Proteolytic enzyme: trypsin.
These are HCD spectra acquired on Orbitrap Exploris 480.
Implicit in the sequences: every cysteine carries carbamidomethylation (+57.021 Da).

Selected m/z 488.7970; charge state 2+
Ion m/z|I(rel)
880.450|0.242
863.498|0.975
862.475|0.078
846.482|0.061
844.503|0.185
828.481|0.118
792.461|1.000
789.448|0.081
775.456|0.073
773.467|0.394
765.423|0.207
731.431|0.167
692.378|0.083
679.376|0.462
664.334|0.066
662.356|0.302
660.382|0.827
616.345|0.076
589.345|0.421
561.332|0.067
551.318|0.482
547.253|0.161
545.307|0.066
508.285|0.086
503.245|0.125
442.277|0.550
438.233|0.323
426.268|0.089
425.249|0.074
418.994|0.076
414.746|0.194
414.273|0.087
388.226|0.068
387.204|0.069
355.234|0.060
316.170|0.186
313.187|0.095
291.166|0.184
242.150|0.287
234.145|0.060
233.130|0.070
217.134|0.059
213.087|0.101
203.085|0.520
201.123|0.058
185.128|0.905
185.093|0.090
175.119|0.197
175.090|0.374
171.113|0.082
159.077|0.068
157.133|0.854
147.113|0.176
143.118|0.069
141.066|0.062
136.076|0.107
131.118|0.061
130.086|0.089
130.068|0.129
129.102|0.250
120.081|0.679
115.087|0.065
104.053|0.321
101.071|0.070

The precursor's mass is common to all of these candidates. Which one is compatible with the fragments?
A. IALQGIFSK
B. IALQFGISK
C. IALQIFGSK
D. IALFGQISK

(C)

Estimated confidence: 99%
Assignments: 147.113 y1; 234.145 y2; 291.166 y3; 438.233 y4; 551.318 y5; 679.376 y6; 792.461 y7; 863.498 y8; 185.128 b2; 426.268 b4; 129.102 y1-H2O; 130.086 y1-NH3; 662.356 y6-NH3; 157.133 a2; 242.150 internal-LQ; 313.187 internal-ALQ; 355.234 internal-LQI; 101.071 Q immonium; 120.081 F immonium
Probably mixed in: MAIAFPAVR (2+, m/z 488.28): 175.119 y1; 203.085 b2; 316.170 b3; 387.204 b4; 442.277 y4; 589.345 y5; 660.382 y6; 773.467 y7; 844.503 y8